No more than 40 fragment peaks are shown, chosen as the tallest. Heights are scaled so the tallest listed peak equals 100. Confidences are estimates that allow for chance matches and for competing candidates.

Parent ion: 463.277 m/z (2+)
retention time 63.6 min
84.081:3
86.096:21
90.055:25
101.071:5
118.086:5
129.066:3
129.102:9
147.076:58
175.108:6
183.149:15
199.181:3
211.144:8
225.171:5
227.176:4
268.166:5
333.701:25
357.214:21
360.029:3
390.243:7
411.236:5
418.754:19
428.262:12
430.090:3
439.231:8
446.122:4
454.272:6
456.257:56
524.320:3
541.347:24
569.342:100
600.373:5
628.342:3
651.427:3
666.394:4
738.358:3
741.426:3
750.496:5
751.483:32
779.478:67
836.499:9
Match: RLGELPLGA (confident)
Modified residues: none; Protein match: Proline-rich protein 36 (PRR36, Q9H6K5); Protein positions: 1243-1251; Species: Homo sapiens; Order not fixed by the main ion series: R1-E4
What each peak is:
84.081:3 [?]
86.096:21 [imm. L/I]
90.055:25 [y1+]
101.071:5 [?]
118.086:5 [?]
129.066:3 [y2-H2O+]
129.102:9 [?]
147.076:58 [y2+]
175.108:6 [?]
183.149:15 [internal LP-CO]
199.181:3 [?]
211.144:8 [internal LP]
225.171:5 [?]
227.176:4 [?]
268.166:5 [internal PLG]
333.701:25 [b6++]
357.214:21 [y4+]
360.029:3 [?]
390.243:7 [b7++]
411.236:5 [?]
418.754:19 [b8++]
428.262:12 [a4+]
430.090:3 [?]
439.231:8 [b4-NH3+]
446.122:4 [?]
454.272:6 [parent-H2O++]
456.257:56 [b4+]
524.320:3 [?]
541.347:24 [a5+]
569.342:100 [b5+]
600.373:5 [?]
628.342:3 [?]
651.427:3 [?]
666.394:4 [b6+]
738.358:3 [?]
741.426:3 [?]
750.496:5 [?]
751.483:32 [a7+]
779.478:67 [b7+]
836.499:9 [b8+]

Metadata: Species: Homo sapiens. The peptides were measured without protease digestion. Instrument: Orbitrap Fusion (fragmentation by HCD).